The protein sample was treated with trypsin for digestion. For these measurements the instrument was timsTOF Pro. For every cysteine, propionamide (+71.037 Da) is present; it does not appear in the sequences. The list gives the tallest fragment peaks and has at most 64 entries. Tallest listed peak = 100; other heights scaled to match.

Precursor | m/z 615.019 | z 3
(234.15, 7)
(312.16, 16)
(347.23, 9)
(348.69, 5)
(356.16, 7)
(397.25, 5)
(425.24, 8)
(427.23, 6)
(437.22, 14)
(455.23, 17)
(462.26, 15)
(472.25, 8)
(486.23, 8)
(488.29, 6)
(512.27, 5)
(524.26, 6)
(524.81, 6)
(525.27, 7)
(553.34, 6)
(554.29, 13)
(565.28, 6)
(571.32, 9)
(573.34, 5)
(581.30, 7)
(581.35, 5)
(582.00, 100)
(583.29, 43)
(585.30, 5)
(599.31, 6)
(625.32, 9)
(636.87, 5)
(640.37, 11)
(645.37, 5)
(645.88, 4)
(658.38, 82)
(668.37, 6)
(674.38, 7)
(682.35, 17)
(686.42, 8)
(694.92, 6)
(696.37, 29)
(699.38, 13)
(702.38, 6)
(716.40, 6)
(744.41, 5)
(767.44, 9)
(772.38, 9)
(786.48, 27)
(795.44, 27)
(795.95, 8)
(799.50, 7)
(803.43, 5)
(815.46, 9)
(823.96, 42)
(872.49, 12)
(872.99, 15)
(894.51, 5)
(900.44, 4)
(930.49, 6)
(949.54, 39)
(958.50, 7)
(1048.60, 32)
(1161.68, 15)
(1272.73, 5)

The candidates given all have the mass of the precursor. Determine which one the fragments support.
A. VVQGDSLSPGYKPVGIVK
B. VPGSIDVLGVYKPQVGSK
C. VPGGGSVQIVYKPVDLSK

Answer: C, VPGGGSVQIVYKPVDLSK. b and y ions matched in the spectrum: 2 for A, 5 for B and 19 for C.

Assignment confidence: firm
Matched peaks: 234.15 [y2] | 312.16 [PVD internal] | 347.23 [y3] | 356.16 [PGGGS internal] | 425.24 [PVDL internal] | 427.23 [a6] | 437.22 [b6-H2O] | 455.23 [b6] | 462.26 [y4] | 488.29 [VYKP internal] | 524.81 [y9++] | 554.29 [b7] | 581.35 [y10++] | 582.00 [y17+++] | 636.87 [y11-NH3++] | 640.37 [y6-H2O] | 645.37 [y11++] | 658.38 [y6] | 682.35 [b8] | 694.92 [y12++] | 767.44 [a9] | 786.48 [y7] | 795.44 [b9] | 823.96 [y16++] | 872.49 [y17++] | 872.99 [y17++ 13C] | 894.51 [b10] | 949.54 [y8] | 1048.60 [y9] | 1161.68 [y10] | 1272.73 [y11-NH3]